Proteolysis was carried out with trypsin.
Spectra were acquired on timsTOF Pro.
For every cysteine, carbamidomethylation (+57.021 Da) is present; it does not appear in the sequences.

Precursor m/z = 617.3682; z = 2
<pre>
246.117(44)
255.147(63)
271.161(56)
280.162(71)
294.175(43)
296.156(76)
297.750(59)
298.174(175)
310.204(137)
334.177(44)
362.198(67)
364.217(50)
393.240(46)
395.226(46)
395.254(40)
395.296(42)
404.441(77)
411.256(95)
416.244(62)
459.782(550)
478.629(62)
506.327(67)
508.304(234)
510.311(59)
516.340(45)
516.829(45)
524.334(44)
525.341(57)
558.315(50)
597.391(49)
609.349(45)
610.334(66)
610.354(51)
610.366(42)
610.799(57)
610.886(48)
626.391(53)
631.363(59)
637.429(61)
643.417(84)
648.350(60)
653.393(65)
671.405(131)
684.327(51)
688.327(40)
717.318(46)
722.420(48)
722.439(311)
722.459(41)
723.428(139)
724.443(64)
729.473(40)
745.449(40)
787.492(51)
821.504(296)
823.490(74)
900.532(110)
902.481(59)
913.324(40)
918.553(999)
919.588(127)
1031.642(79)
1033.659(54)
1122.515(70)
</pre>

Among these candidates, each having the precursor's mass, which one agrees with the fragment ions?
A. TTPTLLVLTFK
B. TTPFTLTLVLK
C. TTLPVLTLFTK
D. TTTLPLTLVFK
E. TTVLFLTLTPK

Answer: C (TTLPVLTLFTK). Matched b and y ions by option: 3 for A, 1 for B, 9 for C, 2 for D and 1 for E.

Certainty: 0.99
Labelled peaks:
mz,ion
395.226,y3
508.304,y4
609.349,y5
722.439,y6
821.504,y7
411.256,y7++
918.553,y8
459.782,y8++
1031.642,y9
900.532,y8-H2O
298.174,b3-H2O
671.405,internal PVLTLF